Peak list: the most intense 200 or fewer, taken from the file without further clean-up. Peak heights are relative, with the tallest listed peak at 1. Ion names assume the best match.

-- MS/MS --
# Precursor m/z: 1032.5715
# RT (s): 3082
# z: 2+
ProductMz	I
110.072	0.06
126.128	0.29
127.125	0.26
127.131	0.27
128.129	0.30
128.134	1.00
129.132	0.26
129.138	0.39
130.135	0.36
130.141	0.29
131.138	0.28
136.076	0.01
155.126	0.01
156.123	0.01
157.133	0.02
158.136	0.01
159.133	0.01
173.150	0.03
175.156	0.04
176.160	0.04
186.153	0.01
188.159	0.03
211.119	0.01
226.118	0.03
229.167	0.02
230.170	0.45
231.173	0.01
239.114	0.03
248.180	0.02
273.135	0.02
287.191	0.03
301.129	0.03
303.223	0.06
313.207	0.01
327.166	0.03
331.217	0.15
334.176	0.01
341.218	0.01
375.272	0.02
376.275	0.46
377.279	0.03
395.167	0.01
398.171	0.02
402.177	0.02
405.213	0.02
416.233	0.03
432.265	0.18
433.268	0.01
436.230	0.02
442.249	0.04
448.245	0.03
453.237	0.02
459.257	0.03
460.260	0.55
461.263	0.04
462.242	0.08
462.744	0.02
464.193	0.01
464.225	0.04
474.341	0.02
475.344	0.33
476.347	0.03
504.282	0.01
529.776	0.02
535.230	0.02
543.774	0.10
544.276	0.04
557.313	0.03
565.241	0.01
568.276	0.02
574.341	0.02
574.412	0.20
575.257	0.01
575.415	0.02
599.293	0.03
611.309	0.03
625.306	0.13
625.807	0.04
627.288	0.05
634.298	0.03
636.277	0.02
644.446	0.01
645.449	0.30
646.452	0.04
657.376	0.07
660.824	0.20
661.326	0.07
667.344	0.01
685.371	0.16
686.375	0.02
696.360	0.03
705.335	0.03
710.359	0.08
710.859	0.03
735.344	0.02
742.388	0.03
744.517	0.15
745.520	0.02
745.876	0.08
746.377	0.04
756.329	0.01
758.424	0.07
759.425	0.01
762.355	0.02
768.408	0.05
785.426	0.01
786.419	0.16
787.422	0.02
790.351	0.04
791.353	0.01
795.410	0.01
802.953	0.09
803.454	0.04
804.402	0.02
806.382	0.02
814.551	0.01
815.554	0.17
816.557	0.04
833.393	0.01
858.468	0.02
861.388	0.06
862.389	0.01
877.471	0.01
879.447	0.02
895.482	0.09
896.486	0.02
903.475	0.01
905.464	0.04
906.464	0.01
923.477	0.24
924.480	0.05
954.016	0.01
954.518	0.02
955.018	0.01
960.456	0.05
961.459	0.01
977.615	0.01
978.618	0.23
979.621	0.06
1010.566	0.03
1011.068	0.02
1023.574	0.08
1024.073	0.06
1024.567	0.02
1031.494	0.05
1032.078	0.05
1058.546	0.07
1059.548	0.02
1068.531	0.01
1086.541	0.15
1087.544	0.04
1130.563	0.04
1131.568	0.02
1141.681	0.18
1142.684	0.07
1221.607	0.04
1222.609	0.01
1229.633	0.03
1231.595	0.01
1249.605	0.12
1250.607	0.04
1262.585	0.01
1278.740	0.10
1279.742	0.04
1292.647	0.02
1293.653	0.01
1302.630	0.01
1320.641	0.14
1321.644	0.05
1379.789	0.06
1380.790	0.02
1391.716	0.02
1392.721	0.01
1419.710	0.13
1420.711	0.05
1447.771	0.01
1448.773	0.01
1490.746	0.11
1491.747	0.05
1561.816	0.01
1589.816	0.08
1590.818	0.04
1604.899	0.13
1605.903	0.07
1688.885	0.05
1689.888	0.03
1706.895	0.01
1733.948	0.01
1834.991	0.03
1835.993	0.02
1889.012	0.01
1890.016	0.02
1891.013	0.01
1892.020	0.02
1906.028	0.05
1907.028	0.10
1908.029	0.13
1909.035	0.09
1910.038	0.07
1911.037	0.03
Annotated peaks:
376.275 y1 +K(+229.16)
475.344 y2 +V
574.412 y3 +V
645.449 y4 +A
744.517 y5 +V
815.554 y6 +A
978.618 y7 +Y
1141.681 y8 +Y
1278.740 y9 +H
1379.789 y10 +T
1604.899 y12 +PQ
802.953 y12^2+
1733.948 y13 +E
331.217 b1 +(+229.16)-T
460.260 b2 +E
557.313 b3 +P
685.371 b4 +Q
786.419 b5 +T
923.477 b6 +H
1086.541 b7 +Y
543.774 b7^2+
1249.605 b8 +Y
625.306 b8^2+
1320.641 b9 +A
660.824 b9^2+
1419.710 b10 +V
710.359 b10^2+
1490.746 b11 +A
745.876 b11^2+
1589.816 b12 +V
795.410 b12^2+
1688.885 b13 +V
858.468 y13-H2O^2+
442.249 b2-H2O
768.408 b5-H2O
905.464 b6-H2O
1068.531 b7-H2O
1231.595 b8-H2O
1302.630 b9-H2O
303.223 a1
432.265 a2
657.376 a4
758.424 a5
895.482 a6
1058.546 a7
1221.607 a8
1292.647 a9
1391.716 a10
1561.816 a12
1023.574 precursor-H2O^2+
211.119 int(TH-CO)
226.118 int(PQ)
239.114 int(TH)
273.135 int(HY-CO)
301.129 int(HY)
327.166 int(PQT)
334.176 int(YAV)
341.218 int(AVAV)
398.171 int(YYA)
402.177 int(THY)
405.213 int(YAVA)
464.193 int(HYY)
464.225 int(PQTH)
535.230 int(HYYA)
565.241 int(THYY)
627.288 int(PQTHY)
790.351 int(PQTHYY)
110.072 imm H
136.076 imm Y
230.170 whole tag
126.128 reporter ion
127.125 reporter ion
127.131 reporter ion
128.129 reporter ion
128.134 reporter ion
129.132 reporter ion
129.138 reporter ion
130.135 reporter ion
130.141 reporter ion
131.138 reporter ion
231.173 whole tag 13C
377.279 y1 13C
433.268 a2 13C
461.263 b2 13C
476.347 y2 13C
544.276 b7^2+ 13C
575.415 y3 13C
625.807 b8^2+ 13C
646.452 y4 13C
661.326 b9^2+ 13C
686.375 b4 13C
710.859 b10^2+ 13C
745.520 y5 13C
746.377 b11^2+ 13C
759.425 a5 13C
787.422 b5 13C
791.353 int(PQTHYY) 13C
803.454 y12^2+ 13C
816.557 y6 13C
896.486 a6 13C
906.464 b6-H2O 13C
924.480 b6 13C
979.621 y7 13C
1024.073 precursor-H2O^2+ 13C
1024.567 precursor-H2O^2+ 13C2
1059.548 a7 13C
1087.544 b7 13C
1142.684 y8 13C
1222.609 a8 13C
1250.607 b8 13C
1279.742 y9 13C
1293.653 a9 13C
1321.644 b9 13C
1380.790 y10 13C
1392.721 a10 13C
1420.711 b10 13C
1491.747 b11 13C
1590.818 b12 13C
1605.903 y12 13C
1689.888 b13 13C
Peptide: (+229.16)-TEPQTHYYAVAVVK(+229.16) - 99%
Precursor error: -8.4 ppm | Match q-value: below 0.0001 | Taxon: Equus caballus | Precursor neutral mass: 2063.128 Da | Order not shown by the fragments: none

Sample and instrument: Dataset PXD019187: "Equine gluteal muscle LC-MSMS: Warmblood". The biological material was derived from Equus caballus. Sample details: strain: Warmblood; material: gluteus medius muscle; mixed groups: myofibrillar myopathy and control horses in one TMT10 set; extract: RIPA buffer protein extract, tryptic peptides. The proteins underwent trypsin digestion. Source instrument: Q Exactive HF.